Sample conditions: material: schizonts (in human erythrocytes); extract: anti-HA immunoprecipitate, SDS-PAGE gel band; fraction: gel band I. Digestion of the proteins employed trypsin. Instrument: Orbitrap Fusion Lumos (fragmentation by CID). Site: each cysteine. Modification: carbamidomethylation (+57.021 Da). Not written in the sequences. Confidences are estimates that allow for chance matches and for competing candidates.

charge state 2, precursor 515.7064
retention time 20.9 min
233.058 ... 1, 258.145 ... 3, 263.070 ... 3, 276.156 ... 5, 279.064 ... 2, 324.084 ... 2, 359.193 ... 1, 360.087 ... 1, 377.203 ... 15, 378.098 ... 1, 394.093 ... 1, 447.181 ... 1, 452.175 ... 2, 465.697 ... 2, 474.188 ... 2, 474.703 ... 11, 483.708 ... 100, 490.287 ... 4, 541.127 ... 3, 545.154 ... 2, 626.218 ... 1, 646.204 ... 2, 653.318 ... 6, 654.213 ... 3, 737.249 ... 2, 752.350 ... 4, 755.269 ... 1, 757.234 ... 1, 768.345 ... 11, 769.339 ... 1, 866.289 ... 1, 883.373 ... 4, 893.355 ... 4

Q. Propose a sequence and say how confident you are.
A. M[+15.9949]DDFTEEK [0.99]

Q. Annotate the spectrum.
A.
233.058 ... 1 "n/a", 258.145 ... 3 "y2-H2O", 263.070 ... 3 "b2", 276.156 ... 5 "y2", 279.064 ... 2 "n/a", 324.084 ... 2 "n/a", 359.193 ... 1 "n/a", 360.087 ... 1 "b3-H2O", 377.203 ... 15 "n/a", 378.098 ... 1 "b3", 394.093 ... 1 "n/a", 447.181 ... 1 "n/a", 452.175 ... 2 "n/a", 465.697 ... 2 "n/a", 474.188 ... 2 "n/a", 474.703 ... 11 "n/a", 483.708 ... 100 "parent-CH4SO++", 490.287 ... 4 "n/a", 541.127 ... 3 "n/a", 545.154 ... 2 "n/a", 626.218 ... 1 "b5", 646.204 ... 2 "n/a", 653.318 ... 6 "y5", 654.213 ... 3 "n/a", 737.249 ... 2 "b6-H2O", 752.350 ... 4 "n/a", 755.269 ... 1 "b6", 757.234 ... 1 "n/a", 768.345 ... 11 "y6", 769.339 ... 1 "n/a", 866.289 ... 1 "b7-H2O", 883.373 ... 4 "y7", 893.355 ... 4 "n/a"

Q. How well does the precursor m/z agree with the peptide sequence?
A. Compared with the calculated m/z (515.7053), the error amounts to +2.1 ppm.